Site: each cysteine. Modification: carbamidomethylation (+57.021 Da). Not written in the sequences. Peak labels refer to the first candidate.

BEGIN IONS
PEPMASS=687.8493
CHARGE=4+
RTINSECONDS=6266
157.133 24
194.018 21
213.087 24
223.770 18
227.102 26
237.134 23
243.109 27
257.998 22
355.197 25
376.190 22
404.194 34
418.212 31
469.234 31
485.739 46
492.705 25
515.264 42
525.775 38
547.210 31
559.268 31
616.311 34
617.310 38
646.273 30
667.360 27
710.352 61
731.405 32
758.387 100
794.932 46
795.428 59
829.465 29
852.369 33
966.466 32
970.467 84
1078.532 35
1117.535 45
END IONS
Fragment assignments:
m/z 404.194: y3 +PCK
m/z 758.387: y6 +PEK
m/z 970.467: y8 +PD
m/z 485.739: y8²⁺
m/z 1117.535: y9 +F
m/z 559.268: y9²⁺
m/z 852.369: b7
m/z 1078.532: b9 +II
m/z 710.352: b12²⁺ +VNQ
m/z 515.264: y4-NH3
m/z 213.087: int PD
m/z 227.102: int PE
m/z 243.109: int NQ
m/z 355.197: int PEK
Call: CKIDTHN(-17.03)IIVNQLVFPDPEKPCK
Match confidence: 0.30
Alternative assignments: none of these, 0.70
Measured neutral mass: 2747.368 Da

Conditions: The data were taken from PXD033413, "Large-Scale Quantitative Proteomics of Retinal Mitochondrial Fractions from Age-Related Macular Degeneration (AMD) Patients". Taxon: Homo sapiens. Sample details: material: retinal pigment epithelium, organelle-enriched fraction; clinical group: early AMD (Minnesota Grading System stage 2). Proteolytic enzyme: trypsin. The instrument used was Orbitrap Fusion Lumos.